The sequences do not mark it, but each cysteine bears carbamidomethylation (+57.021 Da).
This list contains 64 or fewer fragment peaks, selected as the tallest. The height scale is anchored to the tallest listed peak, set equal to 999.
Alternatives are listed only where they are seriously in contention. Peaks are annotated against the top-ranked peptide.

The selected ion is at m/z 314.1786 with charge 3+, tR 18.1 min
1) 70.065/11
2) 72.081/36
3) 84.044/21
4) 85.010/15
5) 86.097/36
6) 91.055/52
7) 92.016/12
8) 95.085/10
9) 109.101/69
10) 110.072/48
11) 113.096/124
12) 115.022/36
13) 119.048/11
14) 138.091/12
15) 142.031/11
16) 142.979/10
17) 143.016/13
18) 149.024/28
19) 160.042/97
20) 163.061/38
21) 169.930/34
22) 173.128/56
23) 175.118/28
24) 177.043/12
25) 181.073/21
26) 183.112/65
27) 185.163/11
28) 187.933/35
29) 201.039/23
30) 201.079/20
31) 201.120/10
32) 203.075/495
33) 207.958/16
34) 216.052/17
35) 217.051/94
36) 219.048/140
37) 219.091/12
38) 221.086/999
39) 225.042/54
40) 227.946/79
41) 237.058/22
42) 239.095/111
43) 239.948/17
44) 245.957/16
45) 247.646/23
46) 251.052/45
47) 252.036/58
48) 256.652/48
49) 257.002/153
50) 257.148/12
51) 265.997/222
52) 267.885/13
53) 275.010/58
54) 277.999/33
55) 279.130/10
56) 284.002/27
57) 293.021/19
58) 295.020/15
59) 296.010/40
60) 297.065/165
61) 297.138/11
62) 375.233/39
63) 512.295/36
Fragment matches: 110.072 imm(H); 256.652 y4^2+; 375.233 y3; 86.097 imm(L/I); 512.295 y4; 72.081 imm(V); 175.118 y1; 247.646 y4-H2O^2+; 84.044 imm(E-H2O); 201.120 a2
Candidates:
1. EVSIHTVR	85%
PTMs: none
Theoretical neutral mass: 939.5138 Da
Intensity explained: 8%
Source protein: HECT-type E3 ubiquitin transferase (Herc1, E9PZP8)
Protein positions: 4389-4396
Species: Mus musculus
Order not fixed by the main ion series: E1-I4, T6-V7

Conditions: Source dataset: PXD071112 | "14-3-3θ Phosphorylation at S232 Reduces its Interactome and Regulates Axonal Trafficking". The sample originates from Mus musculus. Experimental condition: material: cerebral cortex; genotype: 14-3-3θ S232A knock-in; sex: male; time: 3 months of age; extract: anti-14-3-3θ immunoprecipitation. Peptides were generated by digestion with trypsin. Instrument used: LTQ Orbitrap Velos. Fragmentation used: HCD.